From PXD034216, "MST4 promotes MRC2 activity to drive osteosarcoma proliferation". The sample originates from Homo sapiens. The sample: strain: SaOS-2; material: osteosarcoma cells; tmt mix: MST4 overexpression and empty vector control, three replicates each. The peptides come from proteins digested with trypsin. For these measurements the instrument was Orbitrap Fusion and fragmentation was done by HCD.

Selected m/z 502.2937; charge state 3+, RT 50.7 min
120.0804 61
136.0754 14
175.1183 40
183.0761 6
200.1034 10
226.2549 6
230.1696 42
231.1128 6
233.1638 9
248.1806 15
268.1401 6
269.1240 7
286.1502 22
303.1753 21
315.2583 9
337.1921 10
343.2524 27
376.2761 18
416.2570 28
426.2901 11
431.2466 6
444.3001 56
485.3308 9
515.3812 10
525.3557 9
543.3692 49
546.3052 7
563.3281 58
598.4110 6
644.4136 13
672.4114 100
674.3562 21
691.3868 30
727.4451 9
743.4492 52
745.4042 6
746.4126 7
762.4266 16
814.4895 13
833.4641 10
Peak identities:
y1: 175.1183
y2: 303.1753
y3: 416.2570
y4: 563.3281
y5: 691.3868
y6: 762.4266
y7: 833.4641
b1: 343.2524
b2: 444.3001
b3: 543.3692
b4: 672.4114
b5: 743.4492
b6: 814.4895
y2-NH3: 286.1502
y4-NH3: 546.3052
y5-NH3: 674.3562
y6-NH3: 745.4042
b2-H2O: 426.2901
b3-H2O: 525.3557
a1: 315.2583
a4: 644.4136
int(AQ): 200.1034
immonium F: 120.0804
cleaved tag: 230.1696
Candidate: (tmt)-LTVEAAQFIQR
How sure: very high, 99%
Other contenders: none
Modified residues: a TMT 6/10/11-plex tag on the N-terminus | Calculated monoisotopic mass: 1503.8612 Da | Mass error: -1.3 ppm | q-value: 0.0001 | Precursor neutral mass: 1503.859 Da